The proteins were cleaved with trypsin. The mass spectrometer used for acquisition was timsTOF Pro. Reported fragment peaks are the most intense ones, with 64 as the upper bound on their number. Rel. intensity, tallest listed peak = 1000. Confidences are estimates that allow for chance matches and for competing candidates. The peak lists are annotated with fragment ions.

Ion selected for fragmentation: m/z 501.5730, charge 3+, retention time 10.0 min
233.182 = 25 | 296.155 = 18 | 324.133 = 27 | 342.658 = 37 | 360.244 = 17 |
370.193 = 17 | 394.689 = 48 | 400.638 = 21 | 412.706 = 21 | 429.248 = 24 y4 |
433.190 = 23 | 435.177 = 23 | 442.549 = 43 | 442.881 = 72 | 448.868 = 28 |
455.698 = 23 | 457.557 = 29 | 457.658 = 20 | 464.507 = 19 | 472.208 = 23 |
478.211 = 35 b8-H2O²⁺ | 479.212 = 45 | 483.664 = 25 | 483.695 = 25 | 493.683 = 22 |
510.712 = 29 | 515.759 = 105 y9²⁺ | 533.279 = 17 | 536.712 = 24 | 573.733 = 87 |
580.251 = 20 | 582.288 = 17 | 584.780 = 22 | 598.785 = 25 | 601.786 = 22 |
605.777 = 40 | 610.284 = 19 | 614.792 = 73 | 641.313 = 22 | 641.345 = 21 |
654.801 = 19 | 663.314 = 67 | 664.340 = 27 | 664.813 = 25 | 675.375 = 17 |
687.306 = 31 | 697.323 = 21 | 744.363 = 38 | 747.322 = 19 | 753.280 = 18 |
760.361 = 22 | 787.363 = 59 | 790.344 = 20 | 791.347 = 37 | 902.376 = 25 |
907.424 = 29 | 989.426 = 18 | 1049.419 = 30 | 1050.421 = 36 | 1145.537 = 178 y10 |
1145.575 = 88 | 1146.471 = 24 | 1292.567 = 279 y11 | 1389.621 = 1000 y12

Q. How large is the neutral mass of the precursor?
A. The value is 1501.697 Da, the product of (m/z − 1.00728) and 3.

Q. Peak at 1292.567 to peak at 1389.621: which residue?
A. A gap of 97.054 fits proline (P), residue mass 97.053.

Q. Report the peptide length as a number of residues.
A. Residues: 13.

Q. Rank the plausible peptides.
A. LPM[Oxidation]DSRPC[Carbamidomethyl]TGQPK
Estimated confidence: 90%

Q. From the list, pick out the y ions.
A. y4, y9, y10, y11 and y12.

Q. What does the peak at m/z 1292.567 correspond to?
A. Assignment for m/z 1292.567: y11, i.e. the last 11 residues (MDSRPCTGQPK), charge 1+.

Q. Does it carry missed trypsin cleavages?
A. Zero missed sites.

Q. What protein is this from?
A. Protein AMBP (ambp, A0A8C7QIN5, Oncorhynchus mykiss), residues 293 to 305; number of other genes with the same peptide: 1.